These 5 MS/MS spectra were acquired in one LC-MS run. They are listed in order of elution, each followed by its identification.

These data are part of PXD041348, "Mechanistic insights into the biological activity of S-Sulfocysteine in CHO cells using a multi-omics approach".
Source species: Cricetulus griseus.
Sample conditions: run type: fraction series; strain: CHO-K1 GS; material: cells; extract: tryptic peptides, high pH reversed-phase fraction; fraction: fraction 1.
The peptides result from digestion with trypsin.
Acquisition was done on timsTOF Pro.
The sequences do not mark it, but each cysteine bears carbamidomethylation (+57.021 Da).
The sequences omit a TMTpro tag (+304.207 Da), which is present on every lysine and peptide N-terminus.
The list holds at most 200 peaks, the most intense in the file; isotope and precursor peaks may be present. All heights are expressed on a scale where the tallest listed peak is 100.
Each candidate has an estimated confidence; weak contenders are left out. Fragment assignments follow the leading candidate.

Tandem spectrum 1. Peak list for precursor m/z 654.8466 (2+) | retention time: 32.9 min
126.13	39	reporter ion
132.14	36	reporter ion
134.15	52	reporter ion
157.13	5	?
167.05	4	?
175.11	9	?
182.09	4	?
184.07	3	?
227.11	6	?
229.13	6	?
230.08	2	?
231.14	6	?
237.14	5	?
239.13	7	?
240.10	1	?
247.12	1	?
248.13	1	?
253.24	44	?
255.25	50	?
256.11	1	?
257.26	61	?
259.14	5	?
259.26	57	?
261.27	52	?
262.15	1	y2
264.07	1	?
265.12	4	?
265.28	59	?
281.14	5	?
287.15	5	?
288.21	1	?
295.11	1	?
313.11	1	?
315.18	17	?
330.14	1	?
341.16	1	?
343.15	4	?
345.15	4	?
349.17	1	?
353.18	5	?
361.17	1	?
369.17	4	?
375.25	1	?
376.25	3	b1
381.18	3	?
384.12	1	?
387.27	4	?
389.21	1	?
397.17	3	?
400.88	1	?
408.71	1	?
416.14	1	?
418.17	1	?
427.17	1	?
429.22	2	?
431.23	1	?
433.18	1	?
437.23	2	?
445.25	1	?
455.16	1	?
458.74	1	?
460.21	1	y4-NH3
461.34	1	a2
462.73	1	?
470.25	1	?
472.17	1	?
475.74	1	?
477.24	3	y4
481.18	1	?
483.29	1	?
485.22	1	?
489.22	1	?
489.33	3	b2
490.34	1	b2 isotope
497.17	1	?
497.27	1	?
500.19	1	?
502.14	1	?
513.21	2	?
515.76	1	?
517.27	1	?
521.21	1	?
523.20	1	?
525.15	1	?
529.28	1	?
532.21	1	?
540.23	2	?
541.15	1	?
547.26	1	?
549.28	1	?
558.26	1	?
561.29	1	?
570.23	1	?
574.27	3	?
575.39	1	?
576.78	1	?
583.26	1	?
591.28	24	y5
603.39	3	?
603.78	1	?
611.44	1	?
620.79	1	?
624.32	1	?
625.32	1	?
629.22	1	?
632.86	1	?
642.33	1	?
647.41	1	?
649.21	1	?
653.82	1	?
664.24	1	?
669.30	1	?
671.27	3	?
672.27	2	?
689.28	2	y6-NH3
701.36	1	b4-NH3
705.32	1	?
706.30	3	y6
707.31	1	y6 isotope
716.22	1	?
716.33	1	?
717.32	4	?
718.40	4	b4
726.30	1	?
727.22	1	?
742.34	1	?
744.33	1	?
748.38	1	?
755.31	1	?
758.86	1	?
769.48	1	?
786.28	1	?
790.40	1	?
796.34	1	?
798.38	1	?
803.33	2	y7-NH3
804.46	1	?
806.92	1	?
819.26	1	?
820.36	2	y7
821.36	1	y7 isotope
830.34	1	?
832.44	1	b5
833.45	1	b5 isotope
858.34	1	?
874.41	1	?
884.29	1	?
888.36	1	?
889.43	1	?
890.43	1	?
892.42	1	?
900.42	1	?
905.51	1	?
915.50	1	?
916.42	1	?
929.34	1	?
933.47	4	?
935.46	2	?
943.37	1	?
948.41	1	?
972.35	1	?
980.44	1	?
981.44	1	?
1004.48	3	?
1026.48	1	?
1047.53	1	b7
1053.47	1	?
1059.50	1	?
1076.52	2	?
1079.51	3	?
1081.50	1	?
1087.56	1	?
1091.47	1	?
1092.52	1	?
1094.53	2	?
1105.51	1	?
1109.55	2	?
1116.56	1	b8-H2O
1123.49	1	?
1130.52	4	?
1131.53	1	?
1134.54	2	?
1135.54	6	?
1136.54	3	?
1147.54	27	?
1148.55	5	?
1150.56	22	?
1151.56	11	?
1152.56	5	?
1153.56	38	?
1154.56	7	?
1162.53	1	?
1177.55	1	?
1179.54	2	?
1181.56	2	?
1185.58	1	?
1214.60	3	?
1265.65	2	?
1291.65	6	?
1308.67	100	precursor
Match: AINDNTNSR
Posterior probability: 0.90
Mass error: +2.5 ppm
Order taken from the database: T6-N7, S8-R9

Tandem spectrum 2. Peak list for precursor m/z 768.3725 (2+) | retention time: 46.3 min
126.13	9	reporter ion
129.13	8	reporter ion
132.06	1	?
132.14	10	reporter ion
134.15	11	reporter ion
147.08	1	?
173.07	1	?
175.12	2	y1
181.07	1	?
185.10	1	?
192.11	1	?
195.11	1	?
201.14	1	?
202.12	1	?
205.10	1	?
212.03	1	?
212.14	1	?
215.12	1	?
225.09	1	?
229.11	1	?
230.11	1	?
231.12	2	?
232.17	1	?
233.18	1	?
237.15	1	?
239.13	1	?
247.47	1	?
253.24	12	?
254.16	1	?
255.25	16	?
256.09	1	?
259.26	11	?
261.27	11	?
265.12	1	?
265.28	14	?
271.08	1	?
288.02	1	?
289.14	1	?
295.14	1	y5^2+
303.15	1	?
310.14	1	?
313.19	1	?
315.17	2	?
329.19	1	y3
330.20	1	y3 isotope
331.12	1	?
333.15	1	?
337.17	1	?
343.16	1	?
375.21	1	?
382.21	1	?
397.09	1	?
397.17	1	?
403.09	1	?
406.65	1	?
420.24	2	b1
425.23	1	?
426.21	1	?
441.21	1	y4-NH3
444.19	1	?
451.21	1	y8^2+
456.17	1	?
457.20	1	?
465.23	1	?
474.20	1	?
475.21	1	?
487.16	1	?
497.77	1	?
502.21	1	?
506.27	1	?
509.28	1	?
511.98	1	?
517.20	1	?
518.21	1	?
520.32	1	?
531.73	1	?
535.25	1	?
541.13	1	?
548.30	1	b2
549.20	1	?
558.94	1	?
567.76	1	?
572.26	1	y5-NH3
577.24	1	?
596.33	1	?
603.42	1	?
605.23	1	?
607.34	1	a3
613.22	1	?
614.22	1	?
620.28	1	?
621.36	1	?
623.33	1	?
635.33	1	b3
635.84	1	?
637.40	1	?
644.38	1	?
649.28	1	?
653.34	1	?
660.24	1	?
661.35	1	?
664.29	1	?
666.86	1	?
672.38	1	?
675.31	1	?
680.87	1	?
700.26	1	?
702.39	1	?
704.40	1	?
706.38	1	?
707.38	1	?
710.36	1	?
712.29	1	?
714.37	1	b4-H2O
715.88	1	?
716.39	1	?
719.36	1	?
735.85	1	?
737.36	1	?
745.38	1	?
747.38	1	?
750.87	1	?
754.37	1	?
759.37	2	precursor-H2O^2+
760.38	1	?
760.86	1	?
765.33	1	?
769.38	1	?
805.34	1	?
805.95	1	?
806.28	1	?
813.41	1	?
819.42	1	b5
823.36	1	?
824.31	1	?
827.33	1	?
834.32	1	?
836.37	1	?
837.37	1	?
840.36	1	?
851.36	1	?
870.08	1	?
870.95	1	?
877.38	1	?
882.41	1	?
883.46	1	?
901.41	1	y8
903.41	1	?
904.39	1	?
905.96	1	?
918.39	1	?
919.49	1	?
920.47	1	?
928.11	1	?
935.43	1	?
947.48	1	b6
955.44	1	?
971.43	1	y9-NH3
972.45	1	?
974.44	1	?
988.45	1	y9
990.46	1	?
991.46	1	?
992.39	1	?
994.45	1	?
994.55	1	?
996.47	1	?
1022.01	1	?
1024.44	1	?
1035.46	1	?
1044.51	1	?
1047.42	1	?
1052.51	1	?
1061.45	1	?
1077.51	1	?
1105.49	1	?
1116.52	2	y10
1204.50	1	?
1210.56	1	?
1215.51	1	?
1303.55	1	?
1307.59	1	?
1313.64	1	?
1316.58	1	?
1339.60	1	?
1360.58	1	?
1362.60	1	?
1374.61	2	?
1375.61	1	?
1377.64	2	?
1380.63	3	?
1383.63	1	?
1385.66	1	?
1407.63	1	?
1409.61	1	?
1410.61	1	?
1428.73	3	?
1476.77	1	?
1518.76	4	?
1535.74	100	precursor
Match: DQSPSQMEGPR
Posterior probability: 0.90
Mass error: -4.3 ppm
Order taken from the database: P4-S5, M7-E8, G9-P10

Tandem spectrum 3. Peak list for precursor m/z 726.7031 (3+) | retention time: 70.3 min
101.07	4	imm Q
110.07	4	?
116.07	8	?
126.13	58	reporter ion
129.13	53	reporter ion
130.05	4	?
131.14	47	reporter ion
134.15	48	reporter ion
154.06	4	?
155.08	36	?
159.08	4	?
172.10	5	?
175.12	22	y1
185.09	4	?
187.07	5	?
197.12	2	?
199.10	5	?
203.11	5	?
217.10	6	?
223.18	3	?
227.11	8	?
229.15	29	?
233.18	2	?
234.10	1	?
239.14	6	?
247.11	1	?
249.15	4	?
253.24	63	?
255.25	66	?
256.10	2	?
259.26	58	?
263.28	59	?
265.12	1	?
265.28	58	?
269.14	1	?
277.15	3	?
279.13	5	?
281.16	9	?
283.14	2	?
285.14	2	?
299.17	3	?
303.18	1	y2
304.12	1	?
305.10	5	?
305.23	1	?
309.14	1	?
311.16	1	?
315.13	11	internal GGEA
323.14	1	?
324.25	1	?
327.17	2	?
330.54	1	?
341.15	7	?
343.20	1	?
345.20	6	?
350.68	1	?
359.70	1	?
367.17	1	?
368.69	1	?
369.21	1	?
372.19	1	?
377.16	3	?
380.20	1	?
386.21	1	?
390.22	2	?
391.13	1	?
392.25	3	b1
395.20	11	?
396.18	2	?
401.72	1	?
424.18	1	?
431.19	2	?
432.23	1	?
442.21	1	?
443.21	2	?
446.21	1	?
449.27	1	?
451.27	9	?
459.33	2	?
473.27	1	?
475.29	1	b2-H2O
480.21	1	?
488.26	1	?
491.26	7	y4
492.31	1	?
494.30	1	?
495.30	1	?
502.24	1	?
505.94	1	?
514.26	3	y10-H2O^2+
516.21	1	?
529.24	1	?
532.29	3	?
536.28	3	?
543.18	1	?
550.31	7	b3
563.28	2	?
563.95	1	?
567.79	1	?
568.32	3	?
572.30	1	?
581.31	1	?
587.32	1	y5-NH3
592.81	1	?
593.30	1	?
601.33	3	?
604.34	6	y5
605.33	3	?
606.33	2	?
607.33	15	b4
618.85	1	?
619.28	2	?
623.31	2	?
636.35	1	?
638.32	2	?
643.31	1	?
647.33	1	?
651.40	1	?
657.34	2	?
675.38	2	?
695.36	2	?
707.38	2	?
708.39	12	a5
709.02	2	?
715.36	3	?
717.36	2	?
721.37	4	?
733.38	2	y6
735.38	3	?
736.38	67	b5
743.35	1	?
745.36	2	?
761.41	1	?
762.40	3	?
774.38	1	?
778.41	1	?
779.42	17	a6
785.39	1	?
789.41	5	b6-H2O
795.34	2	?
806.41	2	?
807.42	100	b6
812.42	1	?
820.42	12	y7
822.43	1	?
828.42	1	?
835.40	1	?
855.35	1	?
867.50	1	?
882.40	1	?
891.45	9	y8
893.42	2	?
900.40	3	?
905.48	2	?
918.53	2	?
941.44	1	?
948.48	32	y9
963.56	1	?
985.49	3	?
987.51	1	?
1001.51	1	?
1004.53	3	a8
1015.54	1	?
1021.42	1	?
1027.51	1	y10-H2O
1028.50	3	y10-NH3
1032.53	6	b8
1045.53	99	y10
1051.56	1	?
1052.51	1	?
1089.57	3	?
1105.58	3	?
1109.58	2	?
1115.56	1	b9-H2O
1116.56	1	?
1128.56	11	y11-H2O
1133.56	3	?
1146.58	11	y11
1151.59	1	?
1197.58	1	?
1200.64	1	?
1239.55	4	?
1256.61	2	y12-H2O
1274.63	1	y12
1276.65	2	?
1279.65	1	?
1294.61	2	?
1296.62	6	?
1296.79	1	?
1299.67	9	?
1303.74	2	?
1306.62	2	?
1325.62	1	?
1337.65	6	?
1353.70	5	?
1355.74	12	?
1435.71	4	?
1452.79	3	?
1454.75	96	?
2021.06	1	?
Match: STGGEAPQTPGASELTSQR
Posterior probability: 0.99
Mass error: -0.5 ppm
Order taken from the database: T2-G3, T16-S17

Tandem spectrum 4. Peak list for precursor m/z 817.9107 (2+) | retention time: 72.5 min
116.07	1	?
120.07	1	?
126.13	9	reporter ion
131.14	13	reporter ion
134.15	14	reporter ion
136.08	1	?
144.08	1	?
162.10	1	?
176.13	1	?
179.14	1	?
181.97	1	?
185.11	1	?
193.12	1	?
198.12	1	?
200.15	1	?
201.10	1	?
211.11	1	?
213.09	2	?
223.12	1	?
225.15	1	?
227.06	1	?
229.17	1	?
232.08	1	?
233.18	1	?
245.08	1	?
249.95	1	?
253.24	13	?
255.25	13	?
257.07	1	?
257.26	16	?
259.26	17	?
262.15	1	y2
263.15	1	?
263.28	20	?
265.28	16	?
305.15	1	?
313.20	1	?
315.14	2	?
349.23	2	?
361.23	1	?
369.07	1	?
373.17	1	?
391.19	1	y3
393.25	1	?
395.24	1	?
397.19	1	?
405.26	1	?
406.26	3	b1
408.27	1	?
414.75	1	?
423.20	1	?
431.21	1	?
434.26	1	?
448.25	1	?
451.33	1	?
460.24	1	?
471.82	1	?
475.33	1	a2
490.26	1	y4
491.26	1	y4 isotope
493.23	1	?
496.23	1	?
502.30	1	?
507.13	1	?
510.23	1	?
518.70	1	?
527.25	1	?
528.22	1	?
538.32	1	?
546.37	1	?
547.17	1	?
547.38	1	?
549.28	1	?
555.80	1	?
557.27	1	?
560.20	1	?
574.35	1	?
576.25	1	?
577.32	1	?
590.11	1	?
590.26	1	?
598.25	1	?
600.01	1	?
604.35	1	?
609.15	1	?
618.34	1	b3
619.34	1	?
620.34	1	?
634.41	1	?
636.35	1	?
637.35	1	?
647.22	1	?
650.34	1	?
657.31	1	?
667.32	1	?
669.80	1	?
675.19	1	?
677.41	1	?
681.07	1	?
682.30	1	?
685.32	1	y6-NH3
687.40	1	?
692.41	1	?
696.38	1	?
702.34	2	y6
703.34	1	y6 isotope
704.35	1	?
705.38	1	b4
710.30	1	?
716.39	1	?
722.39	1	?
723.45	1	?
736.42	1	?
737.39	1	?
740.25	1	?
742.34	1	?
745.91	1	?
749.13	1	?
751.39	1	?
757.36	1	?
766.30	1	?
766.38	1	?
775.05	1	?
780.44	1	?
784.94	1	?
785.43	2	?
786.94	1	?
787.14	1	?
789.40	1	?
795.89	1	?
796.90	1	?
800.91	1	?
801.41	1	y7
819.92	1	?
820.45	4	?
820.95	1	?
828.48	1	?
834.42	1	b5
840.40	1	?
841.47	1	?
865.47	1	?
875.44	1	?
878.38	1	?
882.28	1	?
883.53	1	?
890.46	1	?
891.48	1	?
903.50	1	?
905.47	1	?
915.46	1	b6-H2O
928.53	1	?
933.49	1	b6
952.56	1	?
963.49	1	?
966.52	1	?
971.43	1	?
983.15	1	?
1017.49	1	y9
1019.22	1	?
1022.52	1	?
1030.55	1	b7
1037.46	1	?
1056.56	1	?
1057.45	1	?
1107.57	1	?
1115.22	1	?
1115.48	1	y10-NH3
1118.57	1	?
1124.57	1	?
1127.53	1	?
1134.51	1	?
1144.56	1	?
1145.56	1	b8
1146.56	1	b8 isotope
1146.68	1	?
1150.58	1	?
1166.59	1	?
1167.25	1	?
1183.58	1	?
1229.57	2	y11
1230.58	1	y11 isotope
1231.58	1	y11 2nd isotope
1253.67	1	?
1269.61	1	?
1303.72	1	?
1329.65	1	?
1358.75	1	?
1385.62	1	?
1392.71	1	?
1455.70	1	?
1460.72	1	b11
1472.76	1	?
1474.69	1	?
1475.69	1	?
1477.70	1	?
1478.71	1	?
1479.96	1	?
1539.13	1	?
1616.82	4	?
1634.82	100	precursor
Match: TPDSEVPDVESR
Posterior probability: 0.90
Mass error: -3.1 ppm
Order taken from the database: P2-D3

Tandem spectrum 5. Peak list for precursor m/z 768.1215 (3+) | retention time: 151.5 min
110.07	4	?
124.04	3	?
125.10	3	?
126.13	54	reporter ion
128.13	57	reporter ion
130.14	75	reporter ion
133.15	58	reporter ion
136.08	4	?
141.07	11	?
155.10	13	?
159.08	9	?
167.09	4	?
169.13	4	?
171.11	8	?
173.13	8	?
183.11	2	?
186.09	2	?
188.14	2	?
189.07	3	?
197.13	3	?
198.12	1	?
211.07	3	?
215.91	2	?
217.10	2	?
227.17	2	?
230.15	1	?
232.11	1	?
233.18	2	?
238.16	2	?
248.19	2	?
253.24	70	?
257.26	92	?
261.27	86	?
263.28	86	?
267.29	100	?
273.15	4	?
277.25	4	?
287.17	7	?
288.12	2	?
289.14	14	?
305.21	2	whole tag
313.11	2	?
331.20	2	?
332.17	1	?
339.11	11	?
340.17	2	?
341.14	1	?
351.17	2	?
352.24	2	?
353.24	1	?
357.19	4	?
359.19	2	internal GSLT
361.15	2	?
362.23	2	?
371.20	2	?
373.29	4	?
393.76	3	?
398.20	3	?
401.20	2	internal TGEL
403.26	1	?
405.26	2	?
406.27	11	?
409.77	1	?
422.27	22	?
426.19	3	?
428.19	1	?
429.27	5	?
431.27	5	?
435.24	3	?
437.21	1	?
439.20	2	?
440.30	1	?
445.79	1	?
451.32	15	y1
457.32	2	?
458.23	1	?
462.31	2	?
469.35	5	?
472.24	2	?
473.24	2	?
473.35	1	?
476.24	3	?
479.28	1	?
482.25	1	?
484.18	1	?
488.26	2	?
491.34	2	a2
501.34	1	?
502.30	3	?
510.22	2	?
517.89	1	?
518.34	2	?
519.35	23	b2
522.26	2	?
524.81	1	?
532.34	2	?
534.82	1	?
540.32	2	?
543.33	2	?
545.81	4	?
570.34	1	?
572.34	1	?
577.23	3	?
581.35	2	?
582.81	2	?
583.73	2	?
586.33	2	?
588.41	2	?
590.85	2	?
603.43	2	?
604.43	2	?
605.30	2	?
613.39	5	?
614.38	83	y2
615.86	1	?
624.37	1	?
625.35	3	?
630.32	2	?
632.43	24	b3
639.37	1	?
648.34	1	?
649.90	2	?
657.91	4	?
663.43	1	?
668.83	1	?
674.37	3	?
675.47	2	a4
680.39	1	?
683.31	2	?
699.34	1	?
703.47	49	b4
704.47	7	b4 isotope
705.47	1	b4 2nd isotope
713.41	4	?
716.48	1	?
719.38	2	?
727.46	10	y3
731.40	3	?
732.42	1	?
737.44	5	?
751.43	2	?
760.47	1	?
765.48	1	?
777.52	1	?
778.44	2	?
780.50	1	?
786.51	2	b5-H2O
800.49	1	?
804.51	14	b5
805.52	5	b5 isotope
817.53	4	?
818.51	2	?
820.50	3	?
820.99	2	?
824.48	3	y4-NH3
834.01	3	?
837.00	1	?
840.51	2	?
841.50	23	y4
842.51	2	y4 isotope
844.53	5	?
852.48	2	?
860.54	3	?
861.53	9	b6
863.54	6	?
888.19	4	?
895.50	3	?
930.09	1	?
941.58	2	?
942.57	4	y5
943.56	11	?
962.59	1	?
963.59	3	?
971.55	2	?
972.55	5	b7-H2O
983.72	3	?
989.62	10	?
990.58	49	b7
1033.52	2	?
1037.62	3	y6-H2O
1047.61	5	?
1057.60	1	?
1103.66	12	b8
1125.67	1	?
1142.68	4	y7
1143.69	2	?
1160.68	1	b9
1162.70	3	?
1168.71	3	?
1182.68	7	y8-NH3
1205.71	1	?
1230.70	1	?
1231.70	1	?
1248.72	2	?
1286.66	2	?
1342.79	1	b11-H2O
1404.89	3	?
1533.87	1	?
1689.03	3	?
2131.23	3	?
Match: TILATGELGSLTNIYK
Posterior probability: 0.99
Mass error: -0.6 ppm
Order taken from the database: T1-I2, S10-L11